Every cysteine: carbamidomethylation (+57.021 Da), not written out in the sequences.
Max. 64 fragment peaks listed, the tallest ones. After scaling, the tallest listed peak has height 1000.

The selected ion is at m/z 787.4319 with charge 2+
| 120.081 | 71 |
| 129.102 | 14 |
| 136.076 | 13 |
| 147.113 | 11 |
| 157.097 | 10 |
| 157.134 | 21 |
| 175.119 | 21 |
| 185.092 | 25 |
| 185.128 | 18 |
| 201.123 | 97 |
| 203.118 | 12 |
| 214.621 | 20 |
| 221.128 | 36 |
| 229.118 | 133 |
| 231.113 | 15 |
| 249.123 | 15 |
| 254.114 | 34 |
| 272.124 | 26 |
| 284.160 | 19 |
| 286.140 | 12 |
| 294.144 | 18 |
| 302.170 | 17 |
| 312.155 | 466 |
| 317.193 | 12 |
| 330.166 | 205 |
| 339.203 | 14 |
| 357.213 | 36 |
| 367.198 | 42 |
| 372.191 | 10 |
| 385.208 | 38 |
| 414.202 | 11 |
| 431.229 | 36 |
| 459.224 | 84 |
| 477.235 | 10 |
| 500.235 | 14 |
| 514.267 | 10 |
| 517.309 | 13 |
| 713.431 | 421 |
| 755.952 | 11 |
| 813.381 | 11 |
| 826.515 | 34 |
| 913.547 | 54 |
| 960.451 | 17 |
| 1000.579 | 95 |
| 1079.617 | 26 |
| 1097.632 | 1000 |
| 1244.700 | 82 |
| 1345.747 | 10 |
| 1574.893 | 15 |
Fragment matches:
m/z 175.12: y1 +R
m/z 317.19: y3 +AA
m/z 517.31: y5 +SL
m/z 713.43: y7 +PV
m/z 826.52: y8 +I
m/z 913.55: y9 +S
m/z 1000.58: y10 +S
m/z 1097.63: y11 +P
m/z 1244.70: y12 +F
m/z 1345.75: y13 +T
m/z 229.12: b2 +DL
m/z 330.17: b3 +T
m/z 477.24: b4 +F
m/z 1079.62: y11-18
m/z 312.16: b3-18
m/z 459.22: b4-18
m/z 201.12: a2
m/z 302.17: a3
m/z 157.10: internal PS-28
m/z 157.13: internal LA-28
m/z 185.09: internal PS
m/z 185.13: internal LA
m/z 221.13: internal TF-28
m/z 231.11: internal TF-18
m/z 249.12: internal TF
m/z 254.11: internal PSS-18
m/z 272.12: internal PSS
m/z 284.16: internal PVS
m/z 385.21: internal PSSI
m/z 120.08: immonium F
ID: DLTFPSSIPVSLAAR (0.99)
Modifications: none | Monoisotopic mass: 1572.8512 Da | Precursor error: -1.2 ppm | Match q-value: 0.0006

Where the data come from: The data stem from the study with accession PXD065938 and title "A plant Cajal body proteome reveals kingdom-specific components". The sample was obtained from Nicotiana benthamiana. Conditions of this sample: material: leaf; extract: streptavidin-enriched biotinylated proteins; treatment: biotin labelling; method: Q Exactive HF, top7; pooled peak list. enzyme=trypsin. Where isotope peaks gave a fragment's charge, it was converted to its singly charged m/z.